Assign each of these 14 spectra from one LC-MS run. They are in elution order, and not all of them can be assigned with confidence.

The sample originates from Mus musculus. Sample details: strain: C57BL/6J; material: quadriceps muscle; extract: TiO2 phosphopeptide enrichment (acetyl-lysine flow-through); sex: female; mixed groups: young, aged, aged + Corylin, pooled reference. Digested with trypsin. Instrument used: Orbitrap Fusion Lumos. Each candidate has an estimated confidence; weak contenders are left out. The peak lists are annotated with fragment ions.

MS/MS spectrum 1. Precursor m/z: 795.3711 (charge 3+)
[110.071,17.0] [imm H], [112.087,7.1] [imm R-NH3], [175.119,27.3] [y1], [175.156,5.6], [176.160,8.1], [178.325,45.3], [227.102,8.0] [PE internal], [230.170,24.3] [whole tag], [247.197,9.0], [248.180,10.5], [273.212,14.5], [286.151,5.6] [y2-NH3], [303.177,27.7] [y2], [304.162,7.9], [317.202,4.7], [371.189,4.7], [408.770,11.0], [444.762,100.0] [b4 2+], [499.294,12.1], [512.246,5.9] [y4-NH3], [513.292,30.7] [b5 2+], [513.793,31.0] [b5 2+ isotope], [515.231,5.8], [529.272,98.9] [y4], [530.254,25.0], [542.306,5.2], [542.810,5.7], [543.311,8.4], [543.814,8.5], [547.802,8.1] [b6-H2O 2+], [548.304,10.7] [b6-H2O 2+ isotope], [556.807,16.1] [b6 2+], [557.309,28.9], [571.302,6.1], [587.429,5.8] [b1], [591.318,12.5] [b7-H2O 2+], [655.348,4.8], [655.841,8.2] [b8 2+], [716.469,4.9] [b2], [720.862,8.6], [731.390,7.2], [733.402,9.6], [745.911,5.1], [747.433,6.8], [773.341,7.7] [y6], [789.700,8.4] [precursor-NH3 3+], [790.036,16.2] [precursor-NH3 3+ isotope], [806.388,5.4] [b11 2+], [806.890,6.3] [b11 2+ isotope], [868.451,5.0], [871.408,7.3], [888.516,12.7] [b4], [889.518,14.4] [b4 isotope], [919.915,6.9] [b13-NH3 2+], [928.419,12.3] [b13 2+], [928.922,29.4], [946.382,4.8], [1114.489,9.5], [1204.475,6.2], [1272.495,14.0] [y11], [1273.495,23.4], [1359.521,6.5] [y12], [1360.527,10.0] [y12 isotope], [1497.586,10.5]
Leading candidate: [TMT6plex]-K[TMT6plex]EGDHSSQ[Ammonia-loss]EGDEDPEQR
Probability correct: 0.75
Alternatives: -
Measured neutral mass: 2383.091 Da

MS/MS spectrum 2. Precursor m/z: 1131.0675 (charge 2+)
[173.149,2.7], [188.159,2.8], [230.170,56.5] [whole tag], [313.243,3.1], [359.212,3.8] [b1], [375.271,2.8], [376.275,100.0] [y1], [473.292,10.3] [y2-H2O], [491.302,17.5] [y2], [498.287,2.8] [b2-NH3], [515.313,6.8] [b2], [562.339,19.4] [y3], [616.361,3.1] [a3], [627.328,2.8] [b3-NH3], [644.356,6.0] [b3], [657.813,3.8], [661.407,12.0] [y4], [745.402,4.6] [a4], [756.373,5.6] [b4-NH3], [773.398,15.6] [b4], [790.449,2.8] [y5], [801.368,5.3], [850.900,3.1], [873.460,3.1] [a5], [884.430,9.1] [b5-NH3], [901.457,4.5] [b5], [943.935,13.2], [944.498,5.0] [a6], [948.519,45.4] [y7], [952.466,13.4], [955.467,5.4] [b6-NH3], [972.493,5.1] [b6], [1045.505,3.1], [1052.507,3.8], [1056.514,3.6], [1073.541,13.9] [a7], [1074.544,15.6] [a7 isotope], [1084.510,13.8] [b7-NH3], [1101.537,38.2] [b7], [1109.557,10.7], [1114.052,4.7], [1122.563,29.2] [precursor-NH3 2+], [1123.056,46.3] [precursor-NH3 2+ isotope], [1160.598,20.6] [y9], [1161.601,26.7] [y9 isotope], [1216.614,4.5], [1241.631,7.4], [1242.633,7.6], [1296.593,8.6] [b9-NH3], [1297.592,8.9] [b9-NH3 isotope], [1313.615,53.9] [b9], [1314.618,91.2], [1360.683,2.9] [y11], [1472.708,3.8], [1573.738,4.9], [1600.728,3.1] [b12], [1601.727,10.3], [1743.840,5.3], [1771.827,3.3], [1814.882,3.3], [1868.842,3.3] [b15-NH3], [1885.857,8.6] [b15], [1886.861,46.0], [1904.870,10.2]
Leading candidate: [TMT6plex]-Q[Deamidated]REEQAEPDGTEVADK[TMT6plex]
Probability correct: 0.90
Alternatives: -
Calculated mass: 2260.1225 Da | Intensity explained: 70% | Measured neutral mass: 2260.120 Da

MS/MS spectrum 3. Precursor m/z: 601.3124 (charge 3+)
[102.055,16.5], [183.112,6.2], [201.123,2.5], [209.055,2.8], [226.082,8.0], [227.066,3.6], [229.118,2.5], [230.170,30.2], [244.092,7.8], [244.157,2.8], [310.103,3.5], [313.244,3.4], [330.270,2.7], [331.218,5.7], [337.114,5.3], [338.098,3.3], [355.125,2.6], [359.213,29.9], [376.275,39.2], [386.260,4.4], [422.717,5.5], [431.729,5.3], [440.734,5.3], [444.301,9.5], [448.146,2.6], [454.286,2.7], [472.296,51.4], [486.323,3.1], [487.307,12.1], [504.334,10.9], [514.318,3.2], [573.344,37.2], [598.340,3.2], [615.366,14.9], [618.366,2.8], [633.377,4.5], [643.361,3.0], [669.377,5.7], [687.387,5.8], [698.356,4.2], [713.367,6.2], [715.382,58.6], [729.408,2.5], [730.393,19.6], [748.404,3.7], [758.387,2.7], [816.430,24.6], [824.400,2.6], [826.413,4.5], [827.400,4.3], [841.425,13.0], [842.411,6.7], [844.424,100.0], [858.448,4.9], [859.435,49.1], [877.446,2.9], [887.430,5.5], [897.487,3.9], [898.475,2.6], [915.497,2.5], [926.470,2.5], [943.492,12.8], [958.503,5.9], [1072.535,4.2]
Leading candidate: no confident match
Measured neutral mass: 1800.915 Da

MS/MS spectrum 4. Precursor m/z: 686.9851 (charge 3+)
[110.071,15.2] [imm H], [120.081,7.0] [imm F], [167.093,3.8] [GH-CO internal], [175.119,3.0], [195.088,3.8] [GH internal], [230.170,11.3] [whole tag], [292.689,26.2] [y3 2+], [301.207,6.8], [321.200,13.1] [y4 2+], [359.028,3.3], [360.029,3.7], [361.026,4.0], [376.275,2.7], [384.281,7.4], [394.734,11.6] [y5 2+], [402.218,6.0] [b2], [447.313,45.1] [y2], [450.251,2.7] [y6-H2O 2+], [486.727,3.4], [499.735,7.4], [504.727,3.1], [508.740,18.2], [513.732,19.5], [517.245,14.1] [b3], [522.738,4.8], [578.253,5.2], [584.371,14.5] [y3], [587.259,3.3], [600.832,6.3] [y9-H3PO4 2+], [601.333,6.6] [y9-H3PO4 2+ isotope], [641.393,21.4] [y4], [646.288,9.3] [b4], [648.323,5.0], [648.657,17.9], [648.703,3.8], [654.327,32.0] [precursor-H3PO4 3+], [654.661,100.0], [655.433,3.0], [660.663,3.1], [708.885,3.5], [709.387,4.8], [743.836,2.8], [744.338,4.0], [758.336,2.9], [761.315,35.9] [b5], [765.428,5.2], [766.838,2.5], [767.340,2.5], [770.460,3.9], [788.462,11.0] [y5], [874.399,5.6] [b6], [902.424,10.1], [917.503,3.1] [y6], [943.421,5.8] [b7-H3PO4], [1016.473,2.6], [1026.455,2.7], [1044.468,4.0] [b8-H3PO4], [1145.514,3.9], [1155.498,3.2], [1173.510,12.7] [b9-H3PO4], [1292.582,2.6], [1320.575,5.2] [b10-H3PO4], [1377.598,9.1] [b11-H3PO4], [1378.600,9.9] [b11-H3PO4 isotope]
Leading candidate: [TMT6plex]-GDDEDIS[Phospho]TEFGHK[TMT6plex]A
Probability correct: 0.80
Alternatives: [TMT6plex]-GDDEDIST[Phospho]EFGHK[TMT6plex]A - 0.15
The site of the modification is ambiguous.
Measured neutral mass: 2057.933 Da

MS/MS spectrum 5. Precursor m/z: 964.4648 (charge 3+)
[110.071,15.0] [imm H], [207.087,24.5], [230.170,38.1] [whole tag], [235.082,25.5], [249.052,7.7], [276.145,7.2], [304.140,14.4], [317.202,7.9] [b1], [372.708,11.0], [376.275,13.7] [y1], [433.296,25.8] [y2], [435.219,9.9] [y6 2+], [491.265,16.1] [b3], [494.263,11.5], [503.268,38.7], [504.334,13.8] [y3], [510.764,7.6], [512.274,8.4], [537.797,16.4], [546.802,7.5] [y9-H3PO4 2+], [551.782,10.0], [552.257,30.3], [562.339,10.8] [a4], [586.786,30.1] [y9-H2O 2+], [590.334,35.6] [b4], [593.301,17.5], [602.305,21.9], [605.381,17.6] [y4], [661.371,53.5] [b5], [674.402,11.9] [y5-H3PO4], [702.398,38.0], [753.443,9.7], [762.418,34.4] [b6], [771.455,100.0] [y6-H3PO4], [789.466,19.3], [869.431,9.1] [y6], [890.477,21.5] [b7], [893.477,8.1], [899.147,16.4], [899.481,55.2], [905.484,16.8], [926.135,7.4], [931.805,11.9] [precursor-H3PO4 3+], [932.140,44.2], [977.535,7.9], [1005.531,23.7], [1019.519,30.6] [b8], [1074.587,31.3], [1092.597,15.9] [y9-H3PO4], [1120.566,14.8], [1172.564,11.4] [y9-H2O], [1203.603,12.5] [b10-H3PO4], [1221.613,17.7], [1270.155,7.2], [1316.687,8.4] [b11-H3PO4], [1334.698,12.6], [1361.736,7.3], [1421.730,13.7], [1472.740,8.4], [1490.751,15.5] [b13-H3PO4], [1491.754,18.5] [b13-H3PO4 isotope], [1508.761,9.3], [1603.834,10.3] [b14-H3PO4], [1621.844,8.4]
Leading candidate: [TMT6plex]-SSSVATQQ[Deamidated]T[Phospho]TLSSIPSHPS[Phospho]TAGK[TMT6plex]
Probability correct: 0.90
Alternatives: -
Calculated mass: 2890.3768 Da | Intensity explained: 49% | Measured neutral mass: 2890.373 Da

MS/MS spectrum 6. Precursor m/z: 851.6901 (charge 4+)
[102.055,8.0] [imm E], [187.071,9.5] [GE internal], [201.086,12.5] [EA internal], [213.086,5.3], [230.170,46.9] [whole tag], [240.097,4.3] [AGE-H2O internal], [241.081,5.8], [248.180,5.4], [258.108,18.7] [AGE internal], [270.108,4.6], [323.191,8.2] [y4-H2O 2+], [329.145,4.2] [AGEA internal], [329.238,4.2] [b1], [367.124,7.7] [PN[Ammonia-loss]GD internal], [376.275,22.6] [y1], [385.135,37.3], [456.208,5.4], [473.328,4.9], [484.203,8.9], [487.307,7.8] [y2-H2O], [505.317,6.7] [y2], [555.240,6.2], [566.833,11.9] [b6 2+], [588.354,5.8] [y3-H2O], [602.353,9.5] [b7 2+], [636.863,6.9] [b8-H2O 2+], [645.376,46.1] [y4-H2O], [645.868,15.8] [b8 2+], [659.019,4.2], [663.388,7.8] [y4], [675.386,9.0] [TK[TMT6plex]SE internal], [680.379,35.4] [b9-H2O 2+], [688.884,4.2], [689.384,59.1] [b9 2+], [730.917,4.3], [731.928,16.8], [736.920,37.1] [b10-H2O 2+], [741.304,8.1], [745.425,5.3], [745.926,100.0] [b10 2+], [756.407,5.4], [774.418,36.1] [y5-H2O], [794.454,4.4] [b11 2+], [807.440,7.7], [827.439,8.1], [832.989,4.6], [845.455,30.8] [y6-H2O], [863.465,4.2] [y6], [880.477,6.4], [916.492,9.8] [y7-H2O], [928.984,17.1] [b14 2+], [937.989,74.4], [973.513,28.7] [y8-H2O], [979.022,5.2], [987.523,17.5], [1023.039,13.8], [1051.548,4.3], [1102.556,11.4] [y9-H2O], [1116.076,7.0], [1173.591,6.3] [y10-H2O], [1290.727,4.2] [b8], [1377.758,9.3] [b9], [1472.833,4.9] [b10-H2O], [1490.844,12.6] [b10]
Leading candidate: [TMT6plex]-VTK[TMT6plex]SEEASSLPN[Ammonia-loss]GDVAGEAEGAAEGTEK[TMT6plex]
Probability correct: 0.40
Alternatives: -
Measured neutral mass: 3402.731 Da

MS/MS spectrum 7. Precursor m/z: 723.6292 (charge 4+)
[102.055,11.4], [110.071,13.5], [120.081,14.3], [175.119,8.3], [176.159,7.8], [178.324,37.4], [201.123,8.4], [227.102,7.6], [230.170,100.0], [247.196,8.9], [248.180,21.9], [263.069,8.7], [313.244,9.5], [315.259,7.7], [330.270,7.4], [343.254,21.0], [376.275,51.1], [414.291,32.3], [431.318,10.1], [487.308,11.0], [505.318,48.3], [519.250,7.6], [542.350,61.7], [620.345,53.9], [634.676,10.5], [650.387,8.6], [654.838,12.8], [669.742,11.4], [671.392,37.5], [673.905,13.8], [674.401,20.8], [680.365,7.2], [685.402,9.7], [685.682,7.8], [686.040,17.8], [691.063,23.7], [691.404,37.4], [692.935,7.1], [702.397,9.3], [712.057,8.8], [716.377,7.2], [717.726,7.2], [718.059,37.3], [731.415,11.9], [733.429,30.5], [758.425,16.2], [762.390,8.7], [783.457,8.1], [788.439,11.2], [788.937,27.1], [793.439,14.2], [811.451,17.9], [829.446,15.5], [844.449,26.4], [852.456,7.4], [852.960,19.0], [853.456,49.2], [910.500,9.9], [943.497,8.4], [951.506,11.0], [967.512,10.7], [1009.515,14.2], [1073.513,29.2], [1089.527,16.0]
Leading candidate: no reliable match
Measured neutral mass: 2890.488 Da

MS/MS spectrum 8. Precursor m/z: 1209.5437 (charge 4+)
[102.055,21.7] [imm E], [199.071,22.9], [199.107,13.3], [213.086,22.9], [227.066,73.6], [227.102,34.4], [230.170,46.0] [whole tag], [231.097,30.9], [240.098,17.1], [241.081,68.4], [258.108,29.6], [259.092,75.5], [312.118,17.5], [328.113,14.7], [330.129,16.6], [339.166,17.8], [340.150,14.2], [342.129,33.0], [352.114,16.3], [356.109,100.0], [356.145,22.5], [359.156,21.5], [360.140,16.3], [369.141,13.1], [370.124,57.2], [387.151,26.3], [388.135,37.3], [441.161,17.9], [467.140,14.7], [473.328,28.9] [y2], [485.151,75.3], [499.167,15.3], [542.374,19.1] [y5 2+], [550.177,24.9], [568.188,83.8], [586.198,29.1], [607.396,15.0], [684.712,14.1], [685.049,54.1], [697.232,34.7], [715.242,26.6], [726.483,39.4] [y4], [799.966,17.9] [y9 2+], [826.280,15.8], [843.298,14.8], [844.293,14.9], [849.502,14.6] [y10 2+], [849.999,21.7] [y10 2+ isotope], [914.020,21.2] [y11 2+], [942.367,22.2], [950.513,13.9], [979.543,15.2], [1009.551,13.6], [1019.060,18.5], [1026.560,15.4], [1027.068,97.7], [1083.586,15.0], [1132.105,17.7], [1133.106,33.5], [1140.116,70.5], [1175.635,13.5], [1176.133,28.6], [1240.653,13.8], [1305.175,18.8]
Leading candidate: [TMT6plex]-S[Phospho]DEETEQVEEQYEEEEEAQEEEEVQEEEK[TMT6plex]PRPK[TMT6plex] selected as M+1
Probability correct: 0.35
Alternatives: [TMT6plex]-SDEET[Phospho]EQVEEQYEEEEEAQEEEEVQEEEK[TMT6plex]PRPK[TMT6plex] selected as M+1 - 0.15; [TMT6plex]-SDEETEQVEEQY[Phospho]EEEEEAQEEEEVQEEEK[TMT6plex]PRPK[TMT6plex] selected as M+1 - 0.05
The site of the modification is ambiguous.
Measured neutral mass: 4834.146 Da (M+1 peak)

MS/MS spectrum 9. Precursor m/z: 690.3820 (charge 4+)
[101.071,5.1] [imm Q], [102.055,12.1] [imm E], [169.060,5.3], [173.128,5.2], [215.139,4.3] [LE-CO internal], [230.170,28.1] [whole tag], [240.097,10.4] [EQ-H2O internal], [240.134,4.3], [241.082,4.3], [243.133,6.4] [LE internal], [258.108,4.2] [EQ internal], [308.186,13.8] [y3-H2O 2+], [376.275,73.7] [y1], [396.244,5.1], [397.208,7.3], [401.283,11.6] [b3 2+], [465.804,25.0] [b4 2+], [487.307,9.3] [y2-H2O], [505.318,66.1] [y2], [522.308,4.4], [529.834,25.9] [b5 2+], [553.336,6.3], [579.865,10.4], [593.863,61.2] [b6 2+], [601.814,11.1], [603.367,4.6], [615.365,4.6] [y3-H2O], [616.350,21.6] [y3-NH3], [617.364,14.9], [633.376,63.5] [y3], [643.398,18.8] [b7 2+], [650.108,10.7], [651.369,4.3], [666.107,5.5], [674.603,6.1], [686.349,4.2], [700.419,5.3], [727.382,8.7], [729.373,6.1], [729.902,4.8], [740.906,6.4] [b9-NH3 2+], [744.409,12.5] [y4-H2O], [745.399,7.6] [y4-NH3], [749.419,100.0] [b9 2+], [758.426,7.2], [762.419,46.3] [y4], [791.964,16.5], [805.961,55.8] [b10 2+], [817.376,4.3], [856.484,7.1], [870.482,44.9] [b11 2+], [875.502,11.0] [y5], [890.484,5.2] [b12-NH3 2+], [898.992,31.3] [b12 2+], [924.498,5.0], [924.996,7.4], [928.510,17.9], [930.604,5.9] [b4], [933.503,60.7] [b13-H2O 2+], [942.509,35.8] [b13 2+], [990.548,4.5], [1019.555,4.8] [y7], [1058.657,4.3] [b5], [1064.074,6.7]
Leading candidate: [TMT6plex]-TK[TMT6plex]LEQQVDD[Dehydrated]LEGSLEQEK[TMT6plex]
Probability correct: 0.45
Alternatives: [TMT6plex]-TK[TMT6plex]LEQQVD[Dehydrated]DLEGSLEQEK[TMT6plex] - 0.45
The site of the modification is ambiguous.
Measured neutral mass: 2757.499 Da

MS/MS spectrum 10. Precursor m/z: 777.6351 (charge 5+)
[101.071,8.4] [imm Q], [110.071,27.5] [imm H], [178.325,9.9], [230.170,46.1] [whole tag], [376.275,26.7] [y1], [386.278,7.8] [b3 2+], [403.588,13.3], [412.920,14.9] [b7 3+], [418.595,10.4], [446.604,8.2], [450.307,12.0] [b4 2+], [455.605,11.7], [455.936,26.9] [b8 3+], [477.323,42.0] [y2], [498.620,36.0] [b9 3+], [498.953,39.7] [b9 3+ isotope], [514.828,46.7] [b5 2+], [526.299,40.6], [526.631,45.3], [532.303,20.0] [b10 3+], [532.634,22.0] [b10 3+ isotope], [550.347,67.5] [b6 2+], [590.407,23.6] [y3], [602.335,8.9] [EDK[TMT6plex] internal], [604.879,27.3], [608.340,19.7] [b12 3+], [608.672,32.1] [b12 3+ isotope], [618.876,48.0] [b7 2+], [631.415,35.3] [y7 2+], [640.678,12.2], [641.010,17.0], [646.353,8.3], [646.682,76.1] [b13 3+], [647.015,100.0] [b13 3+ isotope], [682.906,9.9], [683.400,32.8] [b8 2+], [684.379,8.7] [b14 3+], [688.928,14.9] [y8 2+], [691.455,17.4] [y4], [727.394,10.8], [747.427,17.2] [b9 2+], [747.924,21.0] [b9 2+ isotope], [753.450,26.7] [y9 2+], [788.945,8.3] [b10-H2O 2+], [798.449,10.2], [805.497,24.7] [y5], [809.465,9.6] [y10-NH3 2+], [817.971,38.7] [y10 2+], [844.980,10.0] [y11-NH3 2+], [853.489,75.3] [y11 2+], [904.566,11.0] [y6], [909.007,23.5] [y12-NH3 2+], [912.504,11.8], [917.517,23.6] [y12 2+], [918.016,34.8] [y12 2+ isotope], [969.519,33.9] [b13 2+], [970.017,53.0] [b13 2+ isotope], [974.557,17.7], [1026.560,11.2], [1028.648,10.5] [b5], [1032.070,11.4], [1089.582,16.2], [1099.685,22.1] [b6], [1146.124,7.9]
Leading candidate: [TMT6plex]-K[TMT6plex]ALQEAHQ[Deamidated]QTLDDLQAEEDK[TMT6plex]VNTLTK[TMT6plex]
Probability correct: 0.70
Alternatives: [TMT6plex]-K[TMT6plex]ALQEAHQQ[Deamidated]TLDDLQAEEDK[TMT6plex]VNTLTK[TMT6plex] - 0.25
The site of the modification is ambiguous.
Measured neutral mass: 3883.139 Da

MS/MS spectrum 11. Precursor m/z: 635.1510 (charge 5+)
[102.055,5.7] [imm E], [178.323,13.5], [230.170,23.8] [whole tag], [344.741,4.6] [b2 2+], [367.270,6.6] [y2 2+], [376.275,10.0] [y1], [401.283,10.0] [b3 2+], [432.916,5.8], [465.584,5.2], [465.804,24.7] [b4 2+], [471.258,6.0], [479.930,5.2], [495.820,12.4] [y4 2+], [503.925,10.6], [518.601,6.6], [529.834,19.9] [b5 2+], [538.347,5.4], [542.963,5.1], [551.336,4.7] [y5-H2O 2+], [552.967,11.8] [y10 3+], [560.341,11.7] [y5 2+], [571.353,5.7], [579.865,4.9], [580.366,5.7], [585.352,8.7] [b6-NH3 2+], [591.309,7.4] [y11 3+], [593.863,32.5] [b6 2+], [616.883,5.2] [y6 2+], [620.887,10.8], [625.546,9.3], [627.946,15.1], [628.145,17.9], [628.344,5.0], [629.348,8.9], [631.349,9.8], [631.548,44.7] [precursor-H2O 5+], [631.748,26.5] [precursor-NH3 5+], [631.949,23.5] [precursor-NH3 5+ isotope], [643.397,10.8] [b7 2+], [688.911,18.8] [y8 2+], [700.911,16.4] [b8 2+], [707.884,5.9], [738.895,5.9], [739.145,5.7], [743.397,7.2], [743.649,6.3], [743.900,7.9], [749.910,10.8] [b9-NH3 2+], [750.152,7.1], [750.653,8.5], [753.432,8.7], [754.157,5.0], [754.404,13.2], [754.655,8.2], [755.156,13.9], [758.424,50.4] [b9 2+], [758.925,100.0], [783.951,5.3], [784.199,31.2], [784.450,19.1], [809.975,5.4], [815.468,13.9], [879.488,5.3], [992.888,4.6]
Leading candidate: [TMT6plex]-TK[TMT6plex]LEQQVDDLEGSLEQEK[TMT6plex]K[TMT6plex] and a potassium ion in place of a proton (+37.956 Da), position not fixed by the fragments
Probability correct: 0.90
Alternatives: -
Measured neutral mass: 3170.719 Da

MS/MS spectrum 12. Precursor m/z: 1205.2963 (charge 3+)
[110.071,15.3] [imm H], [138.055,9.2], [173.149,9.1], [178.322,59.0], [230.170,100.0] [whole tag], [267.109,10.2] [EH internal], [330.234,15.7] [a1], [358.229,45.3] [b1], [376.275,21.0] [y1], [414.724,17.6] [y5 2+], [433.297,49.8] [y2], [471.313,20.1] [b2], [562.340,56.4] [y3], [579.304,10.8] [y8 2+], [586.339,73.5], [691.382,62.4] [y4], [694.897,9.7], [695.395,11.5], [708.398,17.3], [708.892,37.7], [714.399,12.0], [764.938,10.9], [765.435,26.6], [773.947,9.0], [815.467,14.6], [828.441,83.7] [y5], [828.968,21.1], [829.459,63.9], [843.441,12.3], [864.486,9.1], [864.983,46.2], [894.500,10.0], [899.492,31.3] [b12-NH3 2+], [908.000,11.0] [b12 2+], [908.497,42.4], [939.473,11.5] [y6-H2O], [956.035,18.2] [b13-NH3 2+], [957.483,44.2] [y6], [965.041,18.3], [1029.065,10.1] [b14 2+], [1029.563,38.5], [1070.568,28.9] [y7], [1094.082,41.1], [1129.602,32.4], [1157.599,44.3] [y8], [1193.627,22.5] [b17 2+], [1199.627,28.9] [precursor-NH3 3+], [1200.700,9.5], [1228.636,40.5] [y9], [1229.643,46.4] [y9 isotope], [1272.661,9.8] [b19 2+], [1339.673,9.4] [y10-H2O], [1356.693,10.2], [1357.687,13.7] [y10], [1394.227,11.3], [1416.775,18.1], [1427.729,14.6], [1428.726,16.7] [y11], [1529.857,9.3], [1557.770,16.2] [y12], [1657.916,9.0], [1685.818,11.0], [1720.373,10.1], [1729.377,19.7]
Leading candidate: [TMT6plex]-QIEQEK[TMT6plex]SELQ[Deamidated]AALEEAEASLEHEEGK[TMT6plex]
Probability correct: 0.45
Alternatives: [TMT6plex]-QIEQ[Deamidated]EK[TMT6plex]SELQAALEEAEASLEHEEGK[TMT6plex] - 0.35; [TMT6plex]-QIEQEK[TMT6plex]SELQAALEEAEASLEHEEGK[TMT6plex] selected as M+1 - 0.05
Measured neutral mass: 3612.867 Da

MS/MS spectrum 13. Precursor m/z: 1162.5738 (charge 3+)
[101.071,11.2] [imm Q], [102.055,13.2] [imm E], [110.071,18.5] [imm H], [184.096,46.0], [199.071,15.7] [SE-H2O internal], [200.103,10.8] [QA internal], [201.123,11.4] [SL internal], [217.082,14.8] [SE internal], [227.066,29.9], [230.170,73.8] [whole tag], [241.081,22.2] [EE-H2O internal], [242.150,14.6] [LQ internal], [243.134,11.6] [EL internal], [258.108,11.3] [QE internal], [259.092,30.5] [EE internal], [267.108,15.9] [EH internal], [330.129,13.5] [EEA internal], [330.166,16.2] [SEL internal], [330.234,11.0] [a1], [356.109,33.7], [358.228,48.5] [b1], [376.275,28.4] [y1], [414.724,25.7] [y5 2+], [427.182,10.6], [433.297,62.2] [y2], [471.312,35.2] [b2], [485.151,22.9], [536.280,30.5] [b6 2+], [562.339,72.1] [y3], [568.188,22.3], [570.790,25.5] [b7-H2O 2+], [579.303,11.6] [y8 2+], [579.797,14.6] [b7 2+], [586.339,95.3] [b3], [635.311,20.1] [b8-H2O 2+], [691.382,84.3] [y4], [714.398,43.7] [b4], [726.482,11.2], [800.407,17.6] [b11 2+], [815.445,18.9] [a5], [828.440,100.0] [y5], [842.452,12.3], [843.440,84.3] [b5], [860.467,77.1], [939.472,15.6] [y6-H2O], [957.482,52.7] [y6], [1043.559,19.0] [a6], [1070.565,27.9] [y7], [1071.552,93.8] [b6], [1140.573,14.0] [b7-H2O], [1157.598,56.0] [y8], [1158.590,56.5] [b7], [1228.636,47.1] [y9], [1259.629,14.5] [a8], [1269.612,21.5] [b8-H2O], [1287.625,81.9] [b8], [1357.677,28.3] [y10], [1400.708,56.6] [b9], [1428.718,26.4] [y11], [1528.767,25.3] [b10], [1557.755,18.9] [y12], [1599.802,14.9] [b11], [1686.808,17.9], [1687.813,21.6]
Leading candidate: [TMT6plex]-QIDQEK[Succinyl]SELQASLEEAEASLEHEEGK[TMT6plex]
Probability correct: 0.90
Alternatives: -
Calculated mass: 3484.7099 Da | Intensity explained: 86% | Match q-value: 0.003 | Measured neutral mass: 3484.700 Da

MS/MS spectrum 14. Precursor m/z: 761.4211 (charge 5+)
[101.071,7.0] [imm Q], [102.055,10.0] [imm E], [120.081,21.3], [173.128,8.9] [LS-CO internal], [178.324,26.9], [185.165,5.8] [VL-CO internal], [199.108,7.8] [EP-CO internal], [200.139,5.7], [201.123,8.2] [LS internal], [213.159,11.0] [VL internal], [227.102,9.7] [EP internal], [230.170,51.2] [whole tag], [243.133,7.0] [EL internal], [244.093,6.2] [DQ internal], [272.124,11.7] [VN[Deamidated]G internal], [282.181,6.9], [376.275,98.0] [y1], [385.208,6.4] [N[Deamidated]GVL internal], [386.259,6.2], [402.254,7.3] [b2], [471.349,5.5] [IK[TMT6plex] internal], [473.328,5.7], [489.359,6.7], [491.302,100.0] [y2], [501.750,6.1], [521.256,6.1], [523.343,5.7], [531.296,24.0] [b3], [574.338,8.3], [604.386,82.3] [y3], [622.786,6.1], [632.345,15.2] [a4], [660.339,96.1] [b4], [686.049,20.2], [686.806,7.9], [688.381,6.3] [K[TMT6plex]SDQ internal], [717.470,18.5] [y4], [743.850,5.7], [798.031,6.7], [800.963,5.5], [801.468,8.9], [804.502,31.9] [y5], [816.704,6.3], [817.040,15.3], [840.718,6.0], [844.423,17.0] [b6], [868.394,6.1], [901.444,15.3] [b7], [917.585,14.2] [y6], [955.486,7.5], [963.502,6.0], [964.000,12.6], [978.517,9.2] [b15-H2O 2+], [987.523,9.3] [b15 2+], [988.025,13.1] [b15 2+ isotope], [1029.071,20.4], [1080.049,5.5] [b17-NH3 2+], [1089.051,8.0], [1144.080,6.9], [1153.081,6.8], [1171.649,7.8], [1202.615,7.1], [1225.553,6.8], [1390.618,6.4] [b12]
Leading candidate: [TMT6plex]-ATEEPSGTGSDELIK[TMT6plex]SDQVN[Deamidated]GVLVLSLLDK[TMT6plex]
Probability correct: 0.55
Alternatives: [TMT6plex]-ATEEPSGTGSDELIK[TMT6plex]SDQ[Deamidated]VNGVLVLSLLDK[TMT6plex] - 0.20; [TMT6plex]-ATEEPSGTGSDELIK[TMT6plex]SDQVNGVLVLSLLDK[TMT6plex] selected as M+1 - 0.15
Deamidation and a 13C precursor both add about 1 Da.
Measured neutral mass: 3802.069 Da